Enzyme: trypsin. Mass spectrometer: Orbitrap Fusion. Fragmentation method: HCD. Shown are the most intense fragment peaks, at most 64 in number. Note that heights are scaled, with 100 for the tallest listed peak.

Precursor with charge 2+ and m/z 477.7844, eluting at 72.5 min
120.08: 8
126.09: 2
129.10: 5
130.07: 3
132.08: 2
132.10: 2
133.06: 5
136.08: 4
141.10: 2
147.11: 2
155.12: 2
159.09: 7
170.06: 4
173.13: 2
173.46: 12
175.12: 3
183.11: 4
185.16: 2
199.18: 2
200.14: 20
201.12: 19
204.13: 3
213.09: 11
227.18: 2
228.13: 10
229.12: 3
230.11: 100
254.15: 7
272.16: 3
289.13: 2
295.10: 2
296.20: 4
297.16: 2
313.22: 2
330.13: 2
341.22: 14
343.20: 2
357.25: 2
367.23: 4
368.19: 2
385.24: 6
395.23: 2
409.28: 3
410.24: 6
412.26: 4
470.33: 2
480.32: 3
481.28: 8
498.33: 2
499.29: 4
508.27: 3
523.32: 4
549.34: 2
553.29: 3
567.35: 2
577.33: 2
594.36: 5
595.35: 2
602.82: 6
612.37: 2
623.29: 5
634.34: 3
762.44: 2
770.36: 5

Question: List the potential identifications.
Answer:
1) NLIASLIPN	99%

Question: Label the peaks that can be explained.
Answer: 133.06: y1+, 173.13: SL-CO internal, 183.11: SL-H2O internal, 199.18: LI-CO internal, 200.14: a2+, 201.12: SL internal, 213.09: y2-NH3+, 227.18: LI internal, 228.13: b2+, 230.11: y2+, 254.15: IAS-H2O internal, 272.16: IAS internal, 313.22: a3+, 341.22: b3+, 343.20: y3+, 385.24: LIAS internal, 395.23: b4-NH3+, 412.26: b4+, 481.28: b5-H2O+, 499.29: b5+, 594.36: b6-H2O+, 612.37: b6+

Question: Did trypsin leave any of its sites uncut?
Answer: None were missed.

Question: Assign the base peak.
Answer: m/z 230.11 is identified as y2+, representing the last 2 residues (PN), charge 1+.

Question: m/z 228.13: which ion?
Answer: m/z 228.13 represents b2+, namely the first 2 residues (NL), charge 1+.